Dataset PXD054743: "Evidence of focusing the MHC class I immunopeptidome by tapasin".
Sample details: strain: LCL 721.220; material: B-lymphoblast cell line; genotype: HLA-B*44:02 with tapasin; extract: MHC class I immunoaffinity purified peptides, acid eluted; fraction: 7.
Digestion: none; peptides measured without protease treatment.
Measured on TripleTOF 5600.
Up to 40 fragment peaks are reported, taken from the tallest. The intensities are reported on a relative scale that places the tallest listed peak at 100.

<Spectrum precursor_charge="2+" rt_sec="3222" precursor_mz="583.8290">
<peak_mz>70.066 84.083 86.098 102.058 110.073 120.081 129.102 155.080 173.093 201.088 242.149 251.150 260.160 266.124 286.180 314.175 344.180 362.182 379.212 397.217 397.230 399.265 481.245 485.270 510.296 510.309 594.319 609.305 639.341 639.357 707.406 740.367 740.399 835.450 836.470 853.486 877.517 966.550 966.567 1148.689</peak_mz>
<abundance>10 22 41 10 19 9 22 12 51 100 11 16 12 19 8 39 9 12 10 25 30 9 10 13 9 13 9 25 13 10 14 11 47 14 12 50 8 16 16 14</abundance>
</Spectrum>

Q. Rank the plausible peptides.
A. AELLTELHQL
Assignment confidence: very high
Competing matches: none found

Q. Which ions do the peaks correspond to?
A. 201.088 (b2), 173.093 (a2), 853.486 (y7), 740.399 (y6), 86.098 (imm(L/I)), 314.175 (b3), 397.217 (y3), 266.124 (int HQ), 110.073 (imm(H)), 251.150 (int LH), 966.567 (y8), 639.341 (y5), 510.309 (y4), 260.160 (y2), 836.470 (y7-NH3), 362.182 (y6-NH3++), 242.149 (y2-H2O), 481.245 (int TELH), 379.212 (y3-H2O), 510.296 (b5-H2O), 286.180 (a3)

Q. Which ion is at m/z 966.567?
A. At m/z 966.567: y8, corresponding to the last 8 residues (LLTELHQL), charge 1+.

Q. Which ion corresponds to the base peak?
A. The signal at m/z 201.088 is annotated b2: the first 2 residues (AE), charge 1+.